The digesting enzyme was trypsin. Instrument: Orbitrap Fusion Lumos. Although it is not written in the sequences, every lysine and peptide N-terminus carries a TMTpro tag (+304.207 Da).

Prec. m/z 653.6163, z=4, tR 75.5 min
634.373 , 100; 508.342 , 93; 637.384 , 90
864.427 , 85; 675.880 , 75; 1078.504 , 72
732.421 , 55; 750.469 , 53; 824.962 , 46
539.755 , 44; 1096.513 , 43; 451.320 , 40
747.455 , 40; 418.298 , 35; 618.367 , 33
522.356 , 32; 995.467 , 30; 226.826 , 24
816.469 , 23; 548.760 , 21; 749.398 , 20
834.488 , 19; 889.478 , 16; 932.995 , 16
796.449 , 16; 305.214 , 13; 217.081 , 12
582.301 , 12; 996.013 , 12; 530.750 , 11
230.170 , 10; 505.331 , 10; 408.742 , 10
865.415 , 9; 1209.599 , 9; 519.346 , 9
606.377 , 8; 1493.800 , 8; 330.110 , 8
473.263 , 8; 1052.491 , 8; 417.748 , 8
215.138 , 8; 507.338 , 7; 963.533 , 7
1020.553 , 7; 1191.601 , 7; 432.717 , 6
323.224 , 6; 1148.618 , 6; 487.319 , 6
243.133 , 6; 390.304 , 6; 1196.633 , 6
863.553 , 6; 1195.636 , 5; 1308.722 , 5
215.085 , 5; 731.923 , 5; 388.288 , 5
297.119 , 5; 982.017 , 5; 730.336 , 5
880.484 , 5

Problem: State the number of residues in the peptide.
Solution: Its length is 18 residues.

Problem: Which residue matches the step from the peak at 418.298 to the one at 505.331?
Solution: They sit 87.033 apart, and that matches serine (S) (residue mass 87.032).

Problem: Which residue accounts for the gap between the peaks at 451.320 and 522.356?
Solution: Peak-to-peak difference 71.036; matches alanine (A), residue mass 71.037.

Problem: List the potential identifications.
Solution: ISELSEGQIDTLRDEVAK, probability 0.99

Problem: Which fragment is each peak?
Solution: 215.138 TL internal, 217.081 SE internal, 243.133 EL internal, 305.214 tag ion, 390.304 a(1), 418.298 b(1), 451.320 y(1), 487.319 b(2)-H2O, 505.331 b(2), 522.356 y(2), 606.377 a(3), 618.367 y(8)++, 634.373 b(3), 675.880 y(9)++, 732.421 y(10)++, 747.455 b(4), 750.469 y(4), 796.449 y(11)++, 816.469 b(5)-H2O, 824.962 y(12)++, 834.488 b(5), 880.484 y(13)-H2O++, 889.478 y(13)++, 932.995 y(14)++, 963.533 b(6), 996.013 b(15)++, 1020.553 b(7), 1148.618 b(8)
Probable co-eluting peptide: LTDDDMTIIEGK [z=3] - 508.342 y(2), 519.346 b(2), 637.384 y(3), 749.398 b(4), 863.553 y(5), 864.427 b(5), 995.467 b(6), 1096.513 b(7), 1209.599 b(8)